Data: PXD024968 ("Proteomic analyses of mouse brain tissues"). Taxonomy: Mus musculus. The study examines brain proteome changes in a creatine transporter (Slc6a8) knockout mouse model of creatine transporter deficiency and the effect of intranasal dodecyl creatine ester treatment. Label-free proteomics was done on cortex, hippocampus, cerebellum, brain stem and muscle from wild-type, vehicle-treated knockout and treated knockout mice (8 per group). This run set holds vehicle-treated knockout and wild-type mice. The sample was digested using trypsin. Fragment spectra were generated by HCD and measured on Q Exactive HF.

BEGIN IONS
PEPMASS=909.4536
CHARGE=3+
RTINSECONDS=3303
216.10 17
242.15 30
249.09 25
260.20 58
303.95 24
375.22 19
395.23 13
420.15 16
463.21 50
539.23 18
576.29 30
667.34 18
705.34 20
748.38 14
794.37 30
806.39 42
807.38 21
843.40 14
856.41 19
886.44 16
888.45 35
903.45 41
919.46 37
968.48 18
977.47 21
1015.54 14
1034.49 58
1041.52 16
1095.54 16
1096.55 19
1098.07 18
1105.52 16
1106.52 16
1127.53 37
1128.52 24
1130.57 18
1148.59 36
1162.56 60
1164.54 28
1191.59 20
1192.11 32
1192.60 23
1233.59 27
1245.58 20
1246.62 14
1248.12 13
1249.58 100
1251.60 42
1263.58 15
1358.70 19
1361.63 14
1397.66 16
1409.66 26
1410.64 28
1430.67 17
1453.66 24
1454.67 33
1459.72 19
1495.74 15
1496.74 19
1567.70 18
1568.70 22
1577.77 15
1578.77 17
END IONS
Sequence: NTQGMLKDTQ[Deamidated]LHLDDALRGQDDLK
Match confidence: 70%
Assigned peaks:
- y2, 260.20
- y3, 375.22
- y9, 1015.54
- y10, 1130.57
- y11, 1245.58
- y12, 1358.70
- y13, 1495.74
- y13^2, 748.38
- y17^2, 977.47
- y18^2, 1041.52
- y19^2, 1098.07
- y21^2, 1192.11
- b2, 216.10
- b15^2, 856.41
- y17-H2O^2, 968.48
- b14-H2O, 1578.77
- parent-H2O^3, 903.45
- y13 iso1, 1496.74